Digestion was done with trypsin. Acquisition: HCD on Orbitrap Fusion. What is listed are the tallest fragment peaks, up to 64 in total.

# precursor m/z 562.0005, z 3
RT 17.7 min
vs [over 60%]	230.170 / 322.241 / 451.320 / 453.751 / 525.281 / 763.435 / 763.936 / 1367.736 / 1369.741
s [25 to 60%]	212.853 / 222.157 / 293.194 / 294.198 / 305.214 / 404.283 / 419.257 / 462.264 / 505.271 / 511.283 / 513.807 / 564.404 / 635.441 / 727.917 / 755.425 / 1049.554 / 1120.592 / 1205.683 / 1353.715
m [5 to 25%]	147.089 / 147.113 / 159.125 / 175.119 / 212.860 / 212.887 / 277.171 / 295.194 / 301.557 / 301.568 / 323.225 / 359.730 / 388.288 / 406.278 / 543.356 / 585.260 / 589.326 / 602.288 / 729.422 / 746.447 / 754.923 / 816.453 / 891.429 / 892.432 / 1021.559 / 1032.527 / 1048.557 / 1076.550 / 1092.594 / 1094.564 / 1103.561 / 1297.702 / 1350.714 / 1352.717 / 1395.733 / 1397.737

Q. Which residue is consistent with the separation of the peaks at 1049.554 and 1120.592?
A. The difference is 71.038, which corresponds to alanine (A), residue mass 71.037.

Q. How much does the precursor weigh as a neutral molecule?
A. The m/z less the proton mass (1.00728), all multiplied by 3, is 1682.980 Da.

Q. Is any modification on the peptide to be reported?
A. Yes, the peptide has a TMTpro tag on the N-terminus and a TMTpro tag on K10.

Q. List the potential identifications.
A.
1. [TMTpro]-VRGESSEALK[TMTpro]	confident

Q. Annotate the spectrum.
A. [(305.214, "whole tag"), (404.283, "b1+"), (451.320, "y1+"), (525.281, "b7++"), (543.356, "b2-NH3+"), (564.404, "y2+"), (635.441, "y3+"), (729.422, "b4-NH3+"), (746.447, "b4+"), (816.453, "b5-NH3+"), (1021.559, "a7+"), (1032.527, "b7-NH3+"), (1049.554, "b7+"), (1092.594, "a8+"), (1103.561, "b8-NH3+"), (1120.592, "b8+")]

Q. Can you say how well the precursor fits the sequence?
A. The calculated m/z comes out at 562.0010, for an error of -0.9 ppm.